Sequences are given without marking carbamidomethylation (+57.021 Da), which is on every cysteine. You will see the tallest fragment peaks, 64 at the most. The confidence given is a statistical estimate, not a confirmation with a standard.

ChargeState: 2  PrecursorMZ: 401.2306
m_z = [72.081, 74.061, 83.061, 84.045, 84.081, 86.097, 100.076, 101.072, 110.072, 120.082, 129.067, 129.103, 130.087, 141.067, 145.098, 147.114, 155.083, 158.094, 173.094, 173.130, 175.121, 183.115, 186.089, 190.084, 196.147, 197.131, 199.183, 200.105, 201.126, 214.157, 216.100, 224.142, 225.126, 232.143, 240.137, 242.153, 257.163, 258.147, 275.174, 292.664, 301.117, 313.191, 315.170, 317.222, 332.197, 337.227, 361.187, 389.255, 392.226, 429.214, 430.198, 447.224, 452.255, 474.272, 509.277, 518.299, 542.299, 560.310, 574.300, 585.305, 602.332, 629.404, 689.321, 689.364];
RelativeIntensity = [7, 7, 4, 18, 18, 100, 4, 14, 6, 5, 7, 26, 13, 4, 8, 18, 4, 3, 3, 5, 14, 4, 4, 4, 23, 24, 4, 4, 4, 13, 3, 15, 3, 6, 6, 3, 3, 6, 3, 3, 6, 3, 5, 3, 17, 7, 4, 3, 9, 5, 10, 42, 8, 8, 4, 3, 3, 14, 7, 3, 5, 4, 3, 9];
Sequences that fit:
* QILGNEK (moderate)
Observed mass: 800.447 Da
Peak annotations:
- 147.11: y1
- 447.22: y4
- 560.31: y5
- 242.15: b2
- 129.10: y1-H2O
- 130.09: y1-NH3
- 258.15: y2-H2O
- 429.21: y4-H2O
- 430.20: y4-NH3
- 542.30: y5-H2O
- 224.14: b2-H2O
- 225.13: b2-NH3
- 337.23: b3-H2O
- 509.28: b5-NH3
- 101.07: a1
- 214.16: a2
- 392.23: parent-H2O^2+
- 84.05: immonium E-H2O
- 84.08: immonium K-NH3
- 86.10: immonium L/I

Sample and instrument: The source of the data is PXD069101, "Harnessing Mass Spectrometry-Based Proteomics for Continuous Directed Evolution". Organism: Saccharomyces cerevisiae. Yeast OrthoRep populations carrying the Arabidopsis methionine synthases AtMS1 or AtMS2 were continuously evolved under rising selenomethionine in methionine-free medium. Label-free untargeted proteomics compared evolved with unevolved (starter) populations of each enzyme to assess target enzyme abundance and host methionine metabolic adaptation. Sample conditions: method: nano C18 LC, Orbitrap Fusion DDA, label-free. The proteins had been digested by trypsin. Tandem mass spectra were obtained by HCD.